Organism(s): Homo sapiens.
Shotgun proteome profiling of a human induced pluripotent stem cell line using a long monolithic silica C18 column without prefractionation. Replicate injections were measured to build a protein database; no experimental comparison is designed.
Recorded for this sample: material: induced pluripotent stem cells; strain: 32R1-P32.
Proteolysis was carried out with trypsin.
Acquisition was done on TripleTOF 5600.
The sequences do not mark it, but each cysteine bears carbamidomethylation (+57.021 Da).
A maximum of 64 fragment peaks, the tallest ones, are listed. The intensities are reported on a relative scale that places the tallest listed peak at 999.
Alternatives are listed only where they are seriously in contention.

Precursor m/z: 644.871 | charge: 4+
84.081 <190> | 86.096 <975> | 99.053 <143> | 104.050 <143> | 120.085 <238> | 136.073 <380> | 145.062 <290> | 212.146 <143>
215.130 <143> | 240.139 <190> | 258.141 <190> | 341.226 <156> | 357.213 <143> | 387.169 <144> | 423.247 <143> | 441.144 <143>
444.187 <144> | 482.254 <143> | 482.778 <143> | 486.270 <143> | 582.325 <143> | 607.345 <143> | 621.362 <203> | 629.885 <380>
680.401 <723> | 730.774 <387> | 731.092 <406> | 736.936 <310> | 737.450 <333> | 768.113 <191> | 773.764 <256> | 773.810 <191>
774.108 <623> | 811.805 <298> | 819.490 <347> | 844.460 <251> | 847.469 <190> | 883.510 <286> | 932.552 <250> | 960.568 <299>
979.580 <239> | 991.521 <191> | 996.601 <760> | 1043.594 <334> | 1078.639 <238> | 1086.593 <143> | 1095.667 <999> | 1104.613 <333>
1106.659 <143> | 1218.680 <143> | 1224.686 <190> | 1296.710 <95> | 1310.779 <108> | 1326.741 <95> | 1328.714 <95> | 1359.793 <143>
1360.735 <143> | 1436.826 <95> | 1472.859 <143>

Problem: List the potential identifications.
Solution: GSIESLRTFLLTYVLQRPNLQK (confident)

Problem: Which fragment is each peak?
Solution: 84.081 (immonium K-NH3), 86.096 (immonium L/I), 136.073 (immonium Y), 145.062 (b2), 240.139 (b3-H2O), 258.141 (b3), 486.270 (int ESLR), 582.325 (y5-NH3), 621.362 (y10-NH3++), 680.401 (y11++), 730.774 (y18+++), 736.936 (y12++), 768.113 (b20+++), 773.764 (y19+++), 844.460 (b8), 847.469 (b15++), 883.510 (y7), 979.580 (y8-NH3), 991.521 (b9), 996.601 (y8), 1043.594 (y17-NH3++), 1078.639 (y9-NH3), 1086.593 (b10-H2O), 1095.667 (y9), 1104.613 (b10), 1359.793 (y11), 1472.859 (y12)

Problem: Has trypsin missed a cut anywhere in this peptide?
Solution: 1 in total, after R7.

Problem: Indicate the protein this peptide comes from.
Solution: Exportin-4 (XPO4, Q9C0E2), residues 88 to 109.

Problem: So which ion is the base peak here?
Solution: m/z 1095.667 is due to y9, that is, the last 9 residues (VLQRPNLQK), charge 1+.